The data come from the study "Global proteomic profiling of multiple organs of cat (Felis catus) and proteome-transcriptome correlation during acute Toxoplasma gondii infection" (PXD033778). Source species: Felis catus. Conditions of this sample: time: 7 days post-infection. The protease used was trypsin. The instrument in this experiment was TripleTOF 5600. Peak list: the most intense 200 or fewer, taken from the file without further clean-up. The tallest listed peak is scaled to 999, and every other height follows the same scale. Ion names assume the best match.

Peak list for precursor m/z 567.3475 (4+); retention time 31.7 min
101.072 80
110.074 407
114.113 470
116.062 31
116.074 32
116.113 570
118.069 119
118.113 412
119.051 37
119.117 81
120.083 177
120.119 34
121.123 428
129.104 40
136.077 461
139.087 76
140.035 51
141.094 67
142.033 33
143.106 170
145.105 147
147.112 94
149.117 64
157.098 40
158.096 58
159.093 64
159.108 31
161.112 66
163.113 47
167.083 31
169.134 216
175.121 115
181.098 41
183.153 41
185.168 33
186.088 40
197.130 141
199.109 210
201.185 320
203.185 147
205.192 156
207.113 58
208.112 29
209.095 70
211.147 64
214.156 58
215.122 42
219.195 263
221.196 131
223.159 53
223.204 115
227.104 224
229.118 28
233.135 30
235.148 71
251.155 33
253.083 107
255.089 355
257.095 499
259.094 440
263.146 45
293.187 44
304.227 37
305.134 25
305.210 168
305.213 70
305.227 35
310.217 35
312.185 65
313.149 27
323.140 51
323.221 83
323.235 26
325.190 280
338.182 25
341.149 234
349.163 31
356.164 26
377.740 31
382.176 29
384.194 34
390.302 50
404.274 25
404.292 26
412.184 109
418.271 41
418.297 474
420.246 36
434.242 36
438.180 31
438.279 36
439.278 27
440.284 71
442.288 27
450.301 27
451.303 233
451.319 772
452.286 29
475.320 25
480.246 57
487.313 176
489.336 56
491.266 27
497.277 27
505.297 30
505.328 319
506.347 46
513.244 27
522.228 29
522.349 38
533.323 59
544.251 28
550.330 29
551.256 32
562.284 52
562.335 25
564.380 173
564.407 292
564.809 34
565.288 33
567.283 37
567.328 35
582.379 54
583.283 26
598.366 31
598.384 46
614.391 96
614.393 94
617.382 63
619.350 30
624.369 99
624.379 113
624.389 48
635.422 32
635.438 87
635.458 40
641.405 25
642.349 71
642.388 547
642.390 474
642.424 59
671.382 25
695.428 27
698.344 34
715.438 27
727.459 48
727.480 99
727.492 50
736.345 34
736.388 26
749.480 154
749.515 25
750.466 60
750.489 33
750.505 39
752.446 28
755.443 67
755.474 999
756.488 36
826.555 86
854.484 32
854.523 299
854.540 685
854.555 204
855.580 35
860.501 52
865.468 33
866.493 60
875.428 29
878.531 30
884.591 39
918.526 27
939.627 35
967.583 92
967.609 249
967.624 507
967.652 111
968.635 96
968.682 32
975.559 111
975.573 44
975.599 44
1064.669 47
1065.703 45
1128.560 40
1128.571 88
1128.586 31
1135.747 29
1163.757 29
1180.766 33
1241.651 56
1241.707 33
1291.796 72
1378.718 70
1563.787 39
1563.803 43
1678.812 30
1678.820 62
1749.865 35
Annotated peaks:
  451.319 y1
  564.407 y2
  635.438 y3
  749.480 y4
  878.531 y5
  975.573 y6
  418.297 b1
  505.328 b2
  642.388 b3
  755.474 b4
  854.540 b5
  967.624 b6
  1064.669 b7
  1163.757 b8
  582.379 b8++
  1291.796 b9
  860.501 y5-H2O
  487.313 b2-H2O
  624.379 b3-H2O
  390.302 a1
  614.393 a3
  727.480 a4
  939.627 a6
  1135.747 a8
  325.190 internal PVQ
  338.182 internal SHL
  412.184 internal PENA
  101.072 immonium Q
  110.074 immonium H
  305.213 whole tag
  114.113 reporter
  116.113 reporter
  118.113 reporter
  119.117 reporter
  120.119 reporter
  121.123 reporter
  750.489 y4 13C
  968.635 b6 13C
Proposed sequence: [+304.2054]-ISHLVLPVQPENALK[+304.2054] (confidence 99%)
Chemical formula: C90[13C]14H176N26[15N]2O27
Calculated monoisotopic mass: 2265.3670 Da
Precursor mass error: -2.7 ppm
Cleavages seen: 14 of 14
Species: Felis catus